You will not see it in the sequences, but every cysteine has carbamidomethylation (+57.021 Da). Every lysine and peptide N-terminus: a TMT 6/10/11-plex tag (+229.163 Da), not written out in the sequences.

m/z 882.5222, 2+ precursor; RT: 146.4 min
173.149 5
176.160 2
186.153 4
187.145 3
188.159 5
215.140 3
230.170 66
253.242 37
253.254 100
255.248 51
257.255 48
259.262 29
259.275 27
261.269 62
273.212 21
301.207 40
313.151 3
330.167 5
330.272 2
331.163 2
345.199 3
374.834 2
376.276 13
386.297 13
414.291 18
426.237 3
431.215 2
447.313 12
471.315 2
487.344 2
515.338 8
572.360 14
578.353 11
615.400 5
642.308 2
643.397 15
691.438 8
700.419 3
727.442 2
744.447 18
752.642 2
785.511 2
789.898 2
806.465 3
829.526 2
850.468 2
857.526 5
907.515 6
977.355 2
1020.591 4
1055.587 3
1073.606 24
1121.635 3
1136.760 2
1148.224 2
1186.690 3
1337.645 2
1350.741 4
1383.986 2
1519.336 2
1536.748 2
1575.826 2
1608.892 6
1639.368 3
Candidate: AITGATLTDIMAK (prob. 99%)
Calculated monoisotopic mass: 1763.0269 Da | Mass error: +1.7 ppm | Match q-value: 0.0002 | Neutral mass: 1763.030 Da
Labelled peaks:
173.149 5 ?
176.160 2 ?
186.153 4 ?
187.145 3 ?
188.159 5 ?
215.140 3 ?
230.170 66 cleaved tag
253.242 37 ?
253.254 100 ?
255.248 51 ?
257.255 48 ?
259.262 29 ?
259.275 27 ?
261.269 62 ?
273.212 21 a(1)
301.207 40 b(1)
313.151 3 ?
330.167 5 internal-LTD
330.272 2 ?
331.163 2 internal-TGAT
345.199 3 ?
374.834 2 ?
376.276 13 y(1)
386.297 13 a(2)
414.291 18 b(2)
426.237 3 ?
431.215 2 internal-TLTD
447.313 12 y(2)
471.315 2 ?
487.344 2 a(3)
515.338 8 b(3)
572.360 14 b(4)
578.353 11 y(3)
615.400 5 a(5)
642.308 2 ?
643.397 15 b(5)
691.438 8 y(4)
700.419 3 ?
727.442 2 ?
744.447 18 b(6)
752.642 2 ?
785.511 2 ?
789.898 2 ?
806.465 3 y(5)
829.526 2 ?
850.468 2 ?
857.526 5 b(7)
907.515 6 y(6)
977.355 2 ?
1020.591 4 y(7)
1055.587 3 b(9)-H2O
1073.606 24 b(9)
1121.635 3 y(8)
1136.760 2 ?
1148.224 2 ?
1186.690 3 b(10)
1337.645 2 ?
1350.741 4 y(11)
1383.986 2 ?
1519.336 2 ?
1536.748 2 ?
1575.826 2 ?
1608.892 6 ?
1639.368 3 ?

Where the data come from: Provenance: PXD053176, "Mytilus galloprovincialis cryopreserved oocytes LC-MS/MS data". Derived from Mytilus galloprovincialis. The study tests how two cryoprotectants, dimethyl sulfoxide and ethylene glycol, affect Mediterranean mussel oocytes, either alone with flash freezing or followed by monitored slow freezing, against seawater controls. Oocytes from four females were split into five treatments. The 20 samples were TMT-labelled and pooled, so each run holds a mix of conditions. Recorded for this sample: material: oocytes; multiplexed conditions: seawater control, DMSO 1.5 M, ethylene glycol 1.5 M, each cryoprotectant with flash freezing or monitored slow freezing; fraction: 6. Digestion protease: trypsin. Mass spectrometer: LTQ Orbitrap Elite.